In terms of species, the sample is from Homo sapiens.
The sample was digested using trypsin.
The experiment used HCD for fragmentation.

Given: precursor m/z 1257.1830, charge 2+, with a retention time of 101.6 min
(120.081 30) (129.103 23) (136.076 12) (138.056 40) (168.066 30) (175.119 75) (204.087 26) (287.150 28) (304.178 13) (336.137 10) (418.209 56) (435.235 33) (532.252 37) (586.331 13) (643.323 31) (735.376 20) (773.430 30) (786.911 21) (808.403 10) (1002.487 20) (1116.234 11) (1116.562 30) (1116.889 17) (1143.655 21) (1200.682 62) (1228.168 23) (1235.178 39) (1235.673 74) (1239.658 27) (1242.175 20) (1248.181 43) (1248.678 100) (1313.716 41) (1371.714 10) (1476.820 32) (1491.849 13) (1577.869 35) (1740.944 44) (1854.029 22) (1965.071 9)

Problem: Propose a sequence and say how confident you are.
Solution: FRENLIYTYIGPVLVSVNPYR, almost certain, 99%

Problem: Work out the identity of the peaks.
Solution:
120.081 immonium F
136.076 immonium Y
175.119 y1
287.150 b2-17
304.178 b2
418.209 y3-17
435.235 y3
532.252 y4-17
643.323 b5-17
735.376 y6
773.430 b6
1143.655 y10
1200.682 y11
1248.181 precursor-18^2+
1248.678 precursor-17^2+
1476.820 y13
1577.869 y14
1740.944 y15
1854.029 y16
1965.071 b17